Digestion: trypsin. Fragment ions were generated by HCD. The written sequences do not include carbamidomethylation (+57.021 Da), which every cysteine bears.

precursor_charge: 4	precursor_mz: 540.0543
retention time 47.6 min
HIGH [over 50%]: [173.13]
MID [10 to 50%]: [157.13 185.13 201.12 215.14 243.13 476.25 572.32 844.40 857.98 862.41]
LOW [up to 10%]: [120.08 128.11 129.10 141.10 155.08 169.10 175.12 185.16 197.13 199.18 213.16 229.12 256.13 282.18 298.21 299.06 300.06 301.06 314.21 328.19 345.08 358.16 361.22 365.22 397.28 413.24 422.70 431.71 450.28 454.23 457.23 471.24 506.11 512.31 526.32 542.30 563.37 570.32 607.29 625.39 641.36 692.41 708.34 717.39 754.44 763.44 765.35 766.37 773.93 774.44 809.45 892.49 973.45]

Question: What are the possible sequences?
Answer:
1) SILEPALGDKLQEAELFRK - 0.99

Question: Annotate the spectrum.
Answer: 173.13 a2, 201.12 b2, 857.98 y15(2+), 572.32 y15(3+), 120.08 imm(F), 774.44 y13(2+)+i, 129.10 y1-H2O, 692.41 y5, 773.93 y13(2+), 717.39 y12(2+), 563.37 y4, 314.21 b3, 763.44 y6, 282.18 int(PAL), 809.45 y14(2+), 450.28 y3, 892.49 y7, 454.23 int(PALGD)

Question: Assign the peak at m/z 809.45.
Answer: At m/z 809.45: y14(2+), corresponding to the last 14 residues (ALGDKLQEAELFRK), charge 2+.